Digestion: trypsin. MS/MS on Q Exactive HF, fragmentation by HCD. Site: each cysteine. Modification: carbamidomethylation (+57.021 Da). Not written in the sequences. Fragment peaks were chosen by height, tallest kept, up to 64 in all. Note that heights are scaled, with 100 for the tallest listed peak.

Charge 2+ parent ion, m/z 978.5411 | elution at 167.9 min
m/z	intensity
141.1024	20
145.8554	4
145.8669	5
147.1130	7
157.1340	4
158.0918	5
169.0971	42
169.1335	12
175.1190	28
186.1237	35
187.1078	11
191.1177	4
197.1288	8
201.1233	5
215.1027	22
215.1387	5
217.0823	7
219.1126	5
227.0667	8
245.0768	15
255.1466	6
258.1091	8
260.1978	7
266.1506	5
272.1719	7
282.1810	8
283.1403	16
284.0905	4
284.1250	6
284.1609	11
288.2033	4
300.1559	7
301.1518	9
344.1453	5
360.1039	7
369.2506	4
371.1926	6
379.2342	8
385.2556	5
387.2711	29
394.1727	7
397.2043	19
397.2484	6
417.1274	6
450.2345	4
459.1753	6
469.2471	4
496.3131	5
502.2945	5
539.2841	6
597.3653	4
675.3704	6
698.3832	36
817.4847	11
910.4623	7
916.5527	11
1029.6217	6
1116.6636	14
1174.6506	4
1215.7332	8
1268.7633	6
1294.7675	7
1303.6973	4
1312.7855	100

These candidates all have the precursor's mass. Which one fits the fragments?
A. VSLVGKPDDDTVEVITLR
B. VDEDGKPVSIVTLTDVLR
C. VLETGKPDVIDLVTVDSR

Best fit: B

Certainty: 0.99
Matched peaks:
mz,ion
1312.7855,y12+
387.2711,y3+
175.1190,y1+
215.1027,b2+
1116.6636,y10+
817.4847,y7+
916.5527,y8+
187.1078,a2+
284.1609,int. PVS
301.1518,int. DGK
1215.7332,y11+
360.1039,int. DED
1294.7675,y12-H2O+
417.1274,int. DEDG
1029.6217,y9+
459.1753,b4+
158.0918,y1-NH3+
344.1453,b3+
502.2945,y4+
496.3131,int. PVSIV
266.1506,int. PVS-H2O
597.3653,int. PVSIVT
288.2033,y2+